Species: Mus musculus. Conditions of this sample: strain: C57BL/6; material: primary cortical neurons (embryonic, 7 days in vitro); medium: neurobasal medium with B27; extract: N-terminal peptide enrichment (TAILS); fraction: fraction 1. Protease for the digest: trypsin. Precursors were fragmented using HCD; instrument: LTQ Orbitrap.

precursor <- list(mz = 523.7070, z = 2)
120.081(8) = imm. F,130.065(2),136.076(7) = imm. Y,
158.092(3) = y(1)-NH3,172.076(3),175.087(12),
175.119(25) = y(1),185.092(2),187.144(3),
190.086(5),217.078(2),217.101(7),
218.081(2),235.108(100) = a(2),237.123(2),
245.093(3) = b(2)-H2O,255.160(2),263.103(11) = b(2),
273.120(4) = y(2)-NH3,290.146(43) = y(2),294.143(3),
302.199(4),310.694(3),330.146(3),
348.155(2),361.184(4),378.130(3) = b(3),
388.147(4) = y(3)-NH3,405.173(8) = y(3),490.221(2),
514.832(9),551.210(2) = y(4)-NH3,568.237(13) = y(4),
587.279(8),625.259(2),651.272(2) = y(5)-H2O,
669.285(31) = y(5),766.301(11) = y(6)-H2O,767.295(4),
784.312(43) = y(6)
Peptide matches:
1) DFDTYDDR - very strong
Modified residues: none
Chemical formula: C44H59N11O19
Calculated monoisotopic mass: 1045.3989 Da
Explained intensity: 79%
Cleavages seen: 6 of 7
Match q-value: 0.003
Observed mass: 1045.399 Da